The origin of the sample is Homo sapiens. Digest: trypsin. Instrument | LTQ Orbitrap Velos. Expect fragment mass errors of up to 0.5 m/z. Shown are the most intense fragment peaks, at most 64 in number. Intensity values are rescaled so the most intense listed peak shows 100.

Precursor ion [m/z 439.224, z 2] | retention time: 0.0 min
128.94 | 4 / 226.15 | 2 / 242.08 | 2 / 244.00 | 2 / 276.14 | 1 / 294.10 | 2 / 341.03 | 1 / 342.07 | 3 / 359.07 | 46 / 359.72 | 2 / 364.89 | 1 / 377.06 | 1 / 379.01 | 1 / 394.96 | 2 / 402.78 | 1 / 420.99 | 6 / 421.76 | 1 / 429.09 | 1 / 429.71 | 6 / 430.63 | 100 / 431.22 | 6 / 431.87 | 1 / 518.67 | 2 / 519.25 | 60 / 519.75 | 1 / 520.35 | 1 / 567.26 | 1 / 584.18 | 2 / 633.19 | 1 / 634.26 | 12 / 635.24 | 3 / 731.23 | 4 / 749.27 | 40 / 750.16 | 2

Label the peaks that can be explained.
{"128.94": "y1-H2O+", "226.15": "y2-H2O+", "244.00": "y2+", "342.07": "y3-NH3+", "359.07": "y3+", "430.63": "prec-H2O++", "431.22": "b4-NH3+", "519.25": "b5+", "634.26": "b6+", "635.24": "b6+ 13C", "731.23": "b7+"}

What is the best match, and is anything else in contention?
  FQTAADPK, 90%

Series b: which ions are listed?
b5, b6 and b7.